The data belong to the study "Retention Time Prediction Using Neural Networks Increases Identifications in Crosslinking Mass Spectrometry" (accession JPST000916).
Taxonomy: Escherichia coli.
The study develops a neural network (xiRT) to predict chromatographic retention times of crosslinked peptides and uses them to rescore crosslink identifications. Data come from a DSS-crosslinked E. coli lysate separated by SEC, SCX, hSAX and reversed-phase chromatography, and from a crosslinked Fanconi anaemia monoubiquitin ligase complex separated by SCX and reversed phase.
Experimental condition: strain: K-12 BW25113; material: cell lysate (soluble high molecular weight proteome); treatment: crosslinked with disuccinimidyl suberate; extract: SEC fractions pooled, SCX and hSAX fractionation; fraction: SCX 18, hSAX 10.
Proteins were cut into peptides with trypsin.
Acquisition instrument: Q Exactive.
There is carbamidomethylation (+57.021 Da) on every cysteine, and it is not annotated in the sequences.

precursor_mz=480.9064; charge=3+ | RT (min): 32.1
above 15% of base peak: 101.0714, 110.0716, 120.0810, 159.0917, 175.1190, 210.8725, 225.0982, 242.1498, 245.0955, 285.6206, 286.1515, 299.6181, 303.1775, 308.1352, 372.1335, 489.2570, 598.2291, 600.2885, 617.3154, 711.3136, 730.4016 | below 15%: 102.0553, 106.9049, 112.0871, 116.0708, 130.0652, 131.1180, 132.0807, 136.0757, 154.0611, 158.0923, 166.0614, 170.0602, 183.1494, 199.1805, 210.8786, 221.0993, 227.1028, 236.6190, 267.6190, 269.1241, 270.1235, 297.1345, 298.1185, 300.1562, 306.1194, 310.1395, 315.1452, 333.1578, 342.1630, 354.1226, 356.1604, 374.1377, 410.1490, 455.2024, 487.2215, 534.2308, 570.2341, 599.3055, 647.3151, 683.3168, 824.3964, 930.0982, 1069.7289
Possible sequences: {"SHM[Oxidation]PEILQWQR": "99%"}
Chemical formula: C63H97N19O18S
Calculated monoisotopic mass: 1439.6980 Da
Bonds covered: 8 of 10
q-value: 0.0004
From protein: Endoribonuclease YicC (yicC, P23839)
Neutral mass: 1439.697 Da
Stretches of unproven order: S1-H2, P4-E5
Labelled peaks: 175.1190 (y1); 303.1775 (y2); 489.2570 (y3); 617.3154 (y4); 730.4016 (y5); 225.0982 (b2); 372.1335 (b3); 598.2291 (b5); 299.6181 (b5²⁺); 711.3136 (b6); 356.1604 (b6²⁺); 824.3964 (b7); 158.0923 (y1-NH3); 286.1515 (y2-NH3); 236.6190 (y3-NH3²⁺); 599.3055 (y4-H2O); 600.2885 (y4-NH3); 308.1352 (b3-CH4SO); 354.1226 (b3-H2O); 534.2308 (b5-CH4SO); 647.3151 (b6-CH4SO); 570.2341 (a5); 683.3168 (a6); 227.1028 (int PE); 242.1498 (int LQ); 245.0955 (int M[Oxidation]P); 315.1452 (int QW); 374.1377 (int M[Oxidation]PE); 487.2215 (int M[Oxidation]PEI); 101.0714 (immonium Q); 102.0553 (immonium E); 110.0716 (immonium H); 112.0871 (immonium R-NH3); 159.0917 (immonium W)